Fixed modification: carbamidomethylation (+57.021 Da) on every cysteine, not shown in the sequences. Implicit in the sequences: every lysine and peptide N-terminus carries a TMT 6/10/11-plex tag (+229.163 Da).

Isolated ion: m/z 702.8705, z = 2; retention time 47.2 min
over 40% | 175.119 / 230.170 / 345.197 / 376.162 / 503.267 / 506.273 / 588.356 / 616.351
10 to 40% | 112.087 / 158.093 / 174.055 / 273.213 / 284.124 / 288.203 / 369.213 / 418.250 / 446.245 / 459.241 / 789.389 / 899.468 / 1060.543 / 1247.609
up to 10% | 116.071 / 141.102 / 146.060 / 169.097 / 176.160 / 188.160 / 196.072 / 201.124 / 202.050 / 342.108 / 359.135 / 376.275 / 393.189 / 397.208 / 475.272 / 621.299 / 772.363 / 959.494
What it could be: {"DTGIPADIW[Dioxidation]R": "highly likely, 90%"}
Modifications: dioxidation on W9
Chemical formula: C59[13C]4H98N15[15N]O20
Calculated monoisotopic mass: 1403.7248 Da
Precursor mass error: +1.2 ppm
Intensity explained: 84%
Protein match: Methionine--tRNA ligase, cytoplasmic (Mars1, Q68FL6)
Observed mass: 1403.726 Da
Ion assignments:
503.267 b3
506.273 y3
616.351 b4
376.162 y2-17
175.119 y1
588.356 a4
345.197 b1
230.170 intact tag
284.124 int PAD
899.468 b7
789.389 y6
1060.543 y9
446.245 b2
158.093 y1-17
112.087 imm. R-17
369.213 int TGIP
418.250 a2
959.494 y8
772.363 y6-17
397.208 int IPAD
393.189 y2
169.097 int PA
475.272 a3
141.102 int PA-28
621.299 y4

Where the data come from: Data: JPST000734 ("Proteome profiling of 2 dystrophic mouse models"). This sample is of Mus musculus origin. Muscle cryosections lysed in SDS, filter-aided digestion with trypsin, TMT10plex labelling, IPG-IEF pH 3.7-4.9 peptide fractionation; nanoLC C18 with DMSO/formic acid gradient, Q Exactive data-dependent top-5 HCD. The sample: strain: C57BL/6 background; material: tibialis anterior muscle; health: mixed: healthy and Duchenne muscular dystrophy models; time: 80 weeks of age; multiplexed genotypes: wild type, mdx, mdx52 (3 mice each); fraction: IEF fraction 20. Proteins were cut into peptides with trypsin. Fragmentation was carried out by HCD, with Q Exactive as the instrument.